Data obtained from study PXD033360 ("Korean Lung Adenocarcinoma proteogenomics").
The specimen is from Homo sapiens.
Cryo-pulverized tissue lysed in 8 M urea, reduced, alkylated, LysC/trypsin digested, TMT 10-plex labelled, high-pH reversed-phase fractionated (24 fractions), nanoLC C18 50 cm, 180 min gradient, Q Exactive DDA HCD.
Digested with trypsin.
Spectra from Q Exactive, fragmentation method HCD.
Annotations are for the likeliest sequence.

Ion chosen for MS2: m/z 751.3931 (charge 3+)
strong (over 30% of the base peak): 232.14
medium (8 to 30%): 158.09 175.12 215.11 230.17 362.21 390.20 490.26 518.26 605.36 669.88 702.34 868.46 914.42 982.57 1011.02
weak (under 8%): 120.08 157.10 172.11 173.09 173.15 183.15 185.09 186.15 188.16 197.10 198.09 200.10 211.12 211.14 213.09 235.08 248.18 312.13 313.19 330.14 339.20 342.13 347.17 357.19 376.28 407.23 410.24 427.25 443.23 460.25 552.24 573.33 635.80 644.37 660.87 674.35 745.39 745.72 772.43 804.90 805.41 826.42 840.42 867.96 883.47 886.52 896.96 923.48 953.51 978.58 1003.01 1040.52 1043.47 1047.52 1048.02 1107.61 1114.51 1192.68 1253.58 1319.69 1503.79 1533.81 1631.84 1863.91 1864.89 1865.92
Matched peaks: {"232.14": "y_2", "518.26": "b_2", "390.20": "b_1", "982.57": "y_9", "230.17": "cleaved tag", "914.42": "b_6", "702.34": "b_4", "1011.02": "b_16++", "605.36": "y_11++", "669.88": "y_12++", "362.21": "a_1", "490.26": "a_2", "868.46": "y_16++ isotope", "175.12": "y_1", "215.11": "y_2-NH3", "158.09": "y_1-NH3", "840.42": "b_13++", "1043.47": "b_7", "342.13": "internal PDE", "772.43": "y_7", "896.96": "b_14++", "805.41": "b_12++ isotope", "635.80": "b_9++", "867.96": "y_16++", "644.37": "y_6", "213.09": "internal PD", "339.20": "internal PLQ", "804.90": "b_12++", "347.17": "y_3", "183.15": "internal PL-CO", "923.48": "y_17-NH3++", "573.33": "y_5", "330.14": "y_3-NH3", "410.24": "internal PLQA", "172.11": "internal QA-CO", "674.35": "a_4", "1253.58": "b_9-NH3", "745.72": "precursor-NH3+++", "185.09": "internal PS", "1533.81": "y_14-NH3", "953.51": "b_15++", "313.19": "internal LQA", "211.14": "internal PL", "443.23": "y_4-NH3", "1114.51": "b_8", "1192.68": "y_11-NH3", "157.10": "internal PS-CO", "200.10": "internal QA", "745.39": "precursor-H2O+++", "460.25": "y_4", "357.19": "internal EAR", "660.87": "y_12-H2O++"}
First choice: [TMT6plex]-C[Carbamidomethyl]QPSPDEARPLQALLDGR
Chance of being right: 99%
Modifications: a TMT 6/10/11-plex tag on the N-terminus and carbamidomethylation on C1 | Elemental formula: C92[13C]4H159N28[15N]O31S | Mass error: -0.3 ppm | Bond coverage: 14 of 17 | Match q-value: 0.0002 | Taxon: Homo sapiens | Measured neutral mass: 2251.157 Da